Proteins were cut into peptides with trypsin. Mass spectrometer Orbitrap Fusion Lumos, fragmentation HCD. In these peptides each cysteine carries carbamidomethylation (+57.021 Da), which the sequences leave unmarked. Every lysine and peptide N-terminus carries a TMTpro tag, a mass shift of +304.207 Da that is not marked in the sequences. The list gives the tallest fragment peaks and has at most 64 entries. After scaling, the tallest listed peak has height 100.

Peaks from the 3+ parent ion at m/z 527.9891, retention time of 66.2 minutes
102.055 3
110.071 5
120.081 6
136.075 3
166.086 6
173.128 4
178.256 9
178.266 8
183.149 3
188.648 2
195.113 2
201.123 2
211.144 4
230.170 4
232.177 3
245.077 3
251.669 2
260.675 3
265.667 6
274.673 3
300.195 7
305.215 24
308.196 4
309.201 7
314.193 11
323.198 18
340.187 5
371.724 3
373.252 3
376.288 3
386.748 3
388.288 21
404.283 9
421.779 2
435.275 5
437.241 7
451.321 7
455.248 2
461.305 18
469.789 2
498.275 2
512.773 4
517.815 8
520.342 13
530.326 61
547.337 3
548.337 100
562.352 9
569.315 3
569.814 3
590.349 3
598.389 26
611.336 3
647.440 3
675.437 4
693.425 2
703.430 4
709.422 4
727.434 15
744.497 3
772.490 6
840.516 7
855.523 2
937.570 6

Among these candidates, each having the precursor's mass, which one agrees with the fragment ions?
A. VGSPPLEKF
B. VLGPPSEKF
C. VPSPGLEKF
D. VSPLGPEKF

Option A.

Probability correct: 99%
What each peak is: 166.086 y1; 598.389 y2; 727.434 y3; 840.516 y4; 937.570 y5; 517.815 y6++; 404.283 b1; 461.305 b2; 548.337 b3; 855.523 b6; 709.422 y3-H2O; 530.326 b3-H2O; 376.288 a1; 520.342 a3; 183.149 int(PL-CO); 195.113 int(PP); 211.144 int(PL); 308.196 int(PPL); 340.187 int(PLE); 437.241 int(PPLE); 562.352 int(EK); 675.437 int(LEK); 772.490 int(PLEK); 102.055 immonium E; 120.081 immonium F; 305.215 tag ion